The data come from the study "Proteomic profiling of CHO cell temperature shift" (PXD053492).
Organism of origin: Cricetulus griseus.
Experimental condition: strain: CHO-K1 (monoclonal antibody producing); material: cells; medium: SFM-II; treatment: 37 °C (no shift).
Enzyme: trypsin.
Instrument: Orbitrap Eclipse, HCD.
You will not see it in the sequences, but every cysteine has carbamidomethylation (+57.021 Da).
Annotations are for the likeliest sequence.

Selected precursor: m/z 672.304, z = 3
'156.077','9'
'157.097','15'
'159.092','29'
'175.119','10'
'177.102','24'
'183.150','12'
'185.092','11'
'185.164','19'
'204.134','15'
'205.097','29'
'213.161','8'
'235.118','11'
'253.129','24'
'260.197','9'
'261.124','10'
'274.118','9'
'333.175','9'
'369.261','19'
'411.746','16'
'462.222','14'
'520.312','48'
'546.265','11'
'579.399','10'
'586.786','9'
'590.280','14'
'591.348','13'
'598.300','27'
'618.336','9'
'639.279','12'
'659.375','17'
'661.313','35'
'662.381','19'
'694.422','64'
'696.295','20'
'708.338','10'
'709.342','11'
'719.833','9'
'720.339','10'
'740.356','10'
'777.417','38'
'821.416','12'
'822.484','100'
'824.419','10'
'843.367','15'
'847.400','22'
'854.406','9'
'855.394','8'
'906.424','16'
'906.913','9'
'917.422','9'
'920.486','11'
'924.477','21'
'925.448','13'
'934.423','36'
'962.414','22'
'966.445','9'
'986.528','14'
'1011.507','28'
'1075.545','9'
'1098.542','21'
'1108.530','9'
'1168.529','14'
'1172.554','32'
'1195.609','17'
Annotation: y2 +GK 204.134; y3 +E 333.175; y4 +E 462.222; y5 +Q 590.280; y6 +A 661.313; y7 +W 847.400; y8 +D 962.414; y10 +PL 1172.554; y10(2+) 586.786; y12(2+) +HE 719.833; y17(2+) 934.423; b2 +FG 205.097; b8 843.367; b11 +PLD 1168.529; b3-H2O 274.118; a2 177.102; imm. W 159.092; y12(2+) M+1 720.339
Best hit: FGSDGLHEPLDWAQEEGK, probability 0.99
Modified residues: none
Molecular formula: C89H127N23O31
Calculated monoisotopic mass: 2013.9068 Da
Explained intensity: 30%
Bond coverage: 11 of 17
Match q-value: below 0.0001
Order not fixed by the main ion series: S3-L6, H7-E8, P9-L10, G17-K18
Likely also present: VIRPLDQPSSFDAAPYIK/3 at m/z 673.03, with b2 213.161; y2 260.197; b3 369.261; y4 520.312; b5 579.399; y5 591.348; b6 694.422; y7 777.417; b7 822.484; y8 924.477; y10 1098.542